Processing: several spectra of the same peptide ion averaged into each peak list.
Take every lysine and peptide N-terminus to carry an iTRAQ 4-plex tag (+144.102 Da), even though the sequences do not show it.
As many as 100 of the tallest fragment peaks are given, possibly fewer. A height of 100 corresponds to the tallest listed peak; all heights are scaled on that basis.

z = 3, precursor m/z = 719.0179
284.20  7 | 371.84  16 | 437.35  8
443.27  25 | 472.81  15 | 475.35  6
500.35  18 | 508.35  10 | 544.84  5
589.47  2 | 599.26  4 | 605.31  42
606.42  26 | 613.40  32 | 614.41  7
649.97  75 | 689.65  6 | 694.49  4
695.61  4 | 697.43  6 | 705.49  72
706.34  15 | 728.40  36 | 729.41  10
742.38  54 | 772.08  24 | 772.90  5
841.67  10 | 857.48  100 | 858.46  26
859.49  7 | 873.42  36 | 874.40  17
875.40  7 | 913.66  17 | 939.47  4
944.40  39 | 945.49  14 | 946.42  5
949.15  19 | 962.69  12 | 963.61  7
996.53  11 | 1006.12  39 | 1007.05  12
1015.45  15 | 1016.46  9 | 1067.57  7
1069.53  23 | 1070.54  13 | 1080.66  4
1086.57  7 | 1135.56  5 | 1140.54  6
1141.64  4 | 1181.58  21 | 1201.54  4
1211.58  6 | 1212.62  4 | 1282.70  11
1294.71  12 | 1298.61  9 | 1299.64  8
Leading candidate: NALGIDEPDAAAMHMEIGR, 0.99
Mods: only the fixed ones; Bonds covered: 16 of 18; From protein: Protein TIC110, chloroplastic (TIC110, Q8LPR9); Residues: 221-239; Stretches of unproven order: E16-I17, G18-R19
Assignments: 605.31 (y5+), 742.38 (y6+), 371.84 (y6++), 873.42 (y7+), 437.35 (y7++), 944.40 (y8+), 472.81 (y8++), 1015.45 (y9+), 508.35 (y9++), 1086.57 (y10+), 1201.54 (y11+), 1298.61 (y12+), 649.97 (y12++), 772.08 (y14++), 913.66 (y17++), 949.15 (y18++), 443.27 (b3+), 500.35 (b4+), 613.40 (b5+), 728.40 (b6+), 857.48 (b7+), 1069.53 (b9+), 1140.54 (b10+), 1211.58 (b11+), 1282.70 (b12+), 841.67 (b15++), 962.69 (b17++), 705.49 (y13-H2O++), 614.41 (b5+ isotope), 729.41 (b6+ isotope), 858.46 (b7+ isotope), 874.40 (y7+ isotope), 945.49 (y8+ isotope), 1016.46 (y9+ isotope), 1070.54 (b9+ isotope), 1141.64 (b10+ isotope), 1212.62 (b11+ isotope), 1299.64 (y12+ isotope)

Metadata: The biological source of the sample is Arabidopsis thaliana. Spectra were acquired by CID fragmentation. Fragment m/z values are accurate only to about 0.5.